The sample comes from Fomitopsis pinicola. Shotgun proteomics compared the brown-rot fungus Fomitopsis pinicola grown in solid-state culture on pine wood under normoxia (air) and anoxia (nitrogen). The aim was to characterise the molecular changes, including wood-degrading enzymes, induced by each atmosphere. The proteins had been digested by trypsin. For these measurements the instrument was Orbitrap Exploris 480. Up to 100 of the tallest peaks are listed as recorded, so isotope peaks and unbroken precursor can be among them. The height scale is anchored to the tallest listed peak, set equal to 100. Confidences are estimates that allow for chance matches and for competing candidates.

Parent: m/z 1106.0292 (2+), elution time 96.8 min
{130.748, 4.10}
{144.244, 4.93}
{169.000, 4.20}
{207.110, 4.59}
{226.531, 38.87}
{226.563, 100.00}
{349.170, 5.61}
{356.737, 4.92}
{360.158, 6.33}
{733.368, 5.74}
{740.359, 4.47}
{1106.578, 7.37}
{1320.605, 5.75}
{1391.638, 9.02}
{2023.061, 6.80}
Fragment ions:
* 349.170 = y3 +DSK
* 733.368 = y7
* 1320.605 = y13
* 1391.638 = y14 +A
Peptide matches:
#1 TVLMDLFAEAGNTDVEGVDSK, 0.60
Neutral mass: 2210.044 Da